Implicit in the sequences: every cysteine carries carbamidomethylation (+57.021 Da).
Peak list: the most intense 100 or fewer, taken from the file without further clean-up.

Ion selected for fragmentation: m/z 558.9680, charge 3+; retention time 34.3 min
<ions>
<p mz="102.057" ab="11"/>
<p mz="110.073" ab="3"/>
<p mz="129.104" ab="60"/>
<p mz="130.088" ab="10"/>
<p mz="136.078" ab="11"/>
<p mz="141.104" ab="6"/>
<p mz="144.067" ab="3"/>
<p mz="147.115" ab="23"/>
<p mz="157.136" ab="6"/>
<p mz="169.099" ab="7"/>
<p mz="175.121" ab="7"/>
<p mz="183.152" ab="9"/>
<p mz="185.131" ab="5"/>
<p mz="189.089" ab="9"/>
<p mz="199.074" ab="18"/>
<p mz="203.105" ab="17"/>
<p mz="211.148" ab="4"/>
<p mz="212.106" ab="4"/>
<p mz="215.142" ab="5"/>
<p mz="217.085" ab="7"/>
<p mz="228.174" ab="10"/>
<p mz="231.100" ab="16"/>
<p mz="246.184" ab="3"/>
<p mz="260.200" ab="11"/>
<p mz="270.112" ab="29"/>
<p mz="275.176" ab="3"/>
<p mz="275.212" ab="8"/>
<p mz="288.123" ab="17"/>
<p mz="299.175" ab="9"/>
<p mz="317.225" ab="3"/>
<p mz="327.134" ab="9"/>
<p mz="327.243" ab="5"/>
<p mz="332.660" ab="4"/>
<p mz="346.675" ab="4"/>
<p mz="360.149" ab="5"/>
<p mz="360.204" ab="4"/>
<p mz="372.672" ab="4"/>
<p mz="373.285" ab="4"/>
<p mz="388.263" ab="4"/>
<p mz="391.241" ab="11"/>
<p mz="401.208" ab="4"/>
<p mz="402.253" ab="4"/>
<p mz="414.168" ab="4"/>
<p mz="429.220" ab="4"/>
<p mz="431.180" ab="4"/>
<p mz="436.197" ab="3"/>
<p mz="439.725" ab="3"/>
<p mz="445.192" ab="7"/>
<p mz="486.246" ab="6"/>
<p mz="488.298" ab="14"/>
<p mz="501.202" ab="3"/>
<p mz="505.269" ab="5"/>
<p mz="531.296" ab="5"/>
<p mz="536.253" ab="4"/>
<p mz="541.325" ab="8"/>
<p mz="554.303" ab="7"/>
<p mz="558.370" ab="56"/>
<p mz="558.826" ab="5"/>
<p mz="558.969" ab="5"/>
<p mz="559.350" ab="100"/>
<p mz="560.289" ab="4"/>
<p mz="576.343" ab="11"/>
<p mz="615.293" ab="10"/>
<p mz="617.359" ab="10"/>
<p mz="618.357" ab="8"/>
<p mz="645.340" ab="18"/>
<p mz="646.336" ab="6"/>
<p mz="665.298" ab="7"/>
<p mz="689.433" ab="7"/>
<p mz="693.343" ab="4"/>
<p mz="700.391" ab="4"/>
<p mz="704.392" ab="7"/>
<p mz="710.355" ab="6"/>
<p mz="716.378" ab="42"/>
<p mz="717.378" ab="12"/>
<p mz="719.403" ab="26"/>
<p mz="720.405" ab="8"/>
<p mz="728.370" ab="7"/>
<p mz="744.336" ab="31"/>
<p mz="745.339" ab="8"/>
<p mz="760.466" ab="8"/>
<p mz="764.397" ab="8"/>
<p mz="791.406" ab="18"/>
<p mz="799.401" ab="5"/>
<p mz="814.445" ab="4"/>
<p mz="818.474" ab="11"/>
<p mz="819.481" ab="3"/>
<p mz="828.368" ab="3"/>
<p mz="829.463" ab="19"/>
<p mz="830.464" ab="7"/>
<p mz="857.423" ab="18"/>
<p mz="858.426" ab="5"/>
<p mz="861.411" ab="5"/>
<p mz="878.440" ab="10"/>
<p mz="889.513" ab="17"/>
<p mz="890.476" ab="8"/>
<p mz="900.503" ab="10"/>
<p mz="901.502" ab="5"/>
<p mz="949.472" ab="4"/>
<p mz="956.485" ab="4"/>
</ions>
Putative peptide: RGNTGEELVTLDDKK
Confidence: 99%
Theoretical neutral mass: 1673.8584 Da
Protein's organism: Carnobacterium maltaromaticum
Stretches of unproven order: R1-T4, T10-L11
What each peak is: 147.115 y1 | 275.212 y2 | 505.269 y4 | 719.403 y6 | 360.204 y6++ | 818.474 y7 | 429.220 b4 | 486.246 b5 | 615.293 b6 | 744.336 b7 | 372.672 b7++ | 857.423 b8 | 956.485 b9 | 129.104 y1-H2O | 130.088 y1-NH3 | 558.969 parent+++ | 102.057 imm E | 720.405 y6 isotope | 745.339 b7 isotope | 819.481 y7 isotope | 858.426 b8 isotope
Probable second peptide in the scan: DTALANENIR [z=2] - 175.121 y1 | 217.085 b2 | 288.123 b3 | 401.208 b4 | 402.253 y3 | 531.296 y4 | 645.340 y5 | 716.378 y6 | 829.463 y7 | 900.503 y8

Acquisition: Conditions of this sample: material: bacterial cells; medium: meat simulation medium; time: exponential growth phase. Protein cleavage by trypsin. The instrument was Q Exactive HF-X, and the fragmentation method was HCD.